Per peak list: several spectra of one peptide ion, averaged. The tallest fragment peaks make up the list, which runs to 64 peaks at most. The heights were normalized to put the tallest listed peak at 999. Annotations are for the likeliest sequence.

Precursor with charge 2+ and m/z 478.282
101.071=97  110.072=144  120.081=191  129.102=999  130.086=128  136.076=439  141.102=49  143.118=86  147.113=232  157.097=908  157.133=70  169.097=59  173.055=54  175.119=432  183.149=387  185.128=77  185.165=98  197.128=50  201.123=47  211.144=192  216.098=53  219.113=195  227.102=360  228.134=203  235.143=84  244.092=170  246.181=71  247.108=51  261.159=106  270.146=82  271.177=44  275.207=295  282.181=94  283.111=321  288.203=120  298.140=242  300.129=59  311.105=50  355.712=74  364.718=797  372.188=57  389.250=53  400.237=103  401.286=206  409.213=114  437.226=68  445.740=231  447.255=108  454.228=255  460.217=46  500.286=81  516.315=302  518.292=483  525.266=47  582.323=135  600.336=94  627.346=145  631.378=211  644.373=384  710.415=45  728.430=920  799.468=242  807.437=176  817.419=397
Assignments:
y1: 147.113
y2: 275.207
y4: 447.255
y5: 518.292
y6: 631.378
y7: 728.430
y7^2: 364.718
y8: 799.468
y8^2: 400.237
b1: 157.097
b2: 228.134
y1-17: 130.086
y5-18: 500.286
y7-18: 710.415
y7-18^2: 355.712
a1: 129.102
AP-28 internal: 141.102
IA-28 internal: 157.133
AP internal: 169.097
GD internal: 173.055
PI-28 internal: 183.149
IA internal: 185.128
PI internal: 211.144
AGD internal: 244.092
API internal: 282.181
AGDK internal: 372.188
PIAGD internal: 454.228
PIAGDK internal: 582.323
Candidate: [Carbamyl]-LAPIAGDKK - 99%
Mods: carbamylation on the N-terminus; Chemical formula: C42H74N12O13; Explained intensity: 57%; Bonds covered: 7 of 8; Protein match: 2',3'-cyclic-nucleotide 2'-phosphodiesterase/3'-nucleotidase (cpdB, P08331); Location: 595-603; Taxon: Escherichia coli

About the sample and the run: Sample organism: Escherichia coli. Fragmentation: HCD.